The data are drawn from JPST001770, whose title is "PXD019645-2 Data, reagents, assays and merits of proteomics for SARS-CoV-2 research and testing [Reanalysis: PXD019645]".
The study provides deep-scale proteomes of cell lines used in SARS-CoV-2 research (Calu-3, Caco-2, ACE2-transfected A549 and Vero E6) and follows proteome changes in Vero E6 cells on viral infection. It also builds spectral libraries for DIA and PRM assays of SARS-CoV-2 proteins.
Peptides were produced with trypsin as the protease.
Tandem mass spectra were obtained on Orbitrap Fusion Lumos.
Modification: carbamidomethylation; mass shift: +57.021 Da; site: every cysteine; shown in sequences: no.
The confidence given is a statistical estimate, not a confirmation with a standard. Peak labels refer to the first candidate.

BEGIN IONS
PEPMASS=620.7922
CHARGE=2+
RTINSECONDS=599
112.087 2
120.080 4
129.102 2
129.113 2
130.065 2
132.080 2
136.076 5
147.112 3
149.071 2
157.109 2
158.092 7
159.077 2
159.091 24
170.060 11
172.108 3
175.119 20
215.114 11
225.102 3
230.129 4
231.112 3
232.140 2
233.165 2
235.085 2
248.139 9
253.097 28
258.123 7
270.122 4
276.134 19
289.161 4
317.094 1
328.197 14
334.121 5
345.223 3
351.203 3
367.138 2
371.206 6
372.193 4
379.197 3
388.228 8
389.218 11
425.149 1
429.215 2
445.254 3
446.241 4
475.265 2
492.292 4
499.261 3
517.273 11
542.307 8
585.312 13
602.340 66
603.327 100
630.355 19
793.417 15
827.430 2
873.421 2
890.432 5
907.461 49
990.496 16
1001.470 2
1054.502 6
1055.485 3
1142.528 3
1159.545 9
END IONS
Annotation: y(1) 175.119; y(2) 289.161; y(3) 388.228; y(4) 517.273; y(5) 630.355; y(6) 793.417; y(7) 907.461; y(8) 1054.502; b(2) 334.121; y(1)-18 157.109; y(1)-17 158.092; y(3)-17 371.206; y(4)-18 499.261; y(7)-17 890.432; y(8)-64 990.496; b(2)-64 270.122; M(ox)NY internal 425.149; Imm-R-17 112.087; Imm-R 129.113; Imm-Y 136.076; Imm-W 159.091
Putative peptide: WM(ox)NYLEVNR
Conf.: 99%
Mods: oxidation on M2; Precursor mass error: -0.6 ppm; Bond coverage: 8 of 8; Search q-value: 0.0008; Precursor neutral mass: 1239.570 Da; Order not fixed by the main ion series: none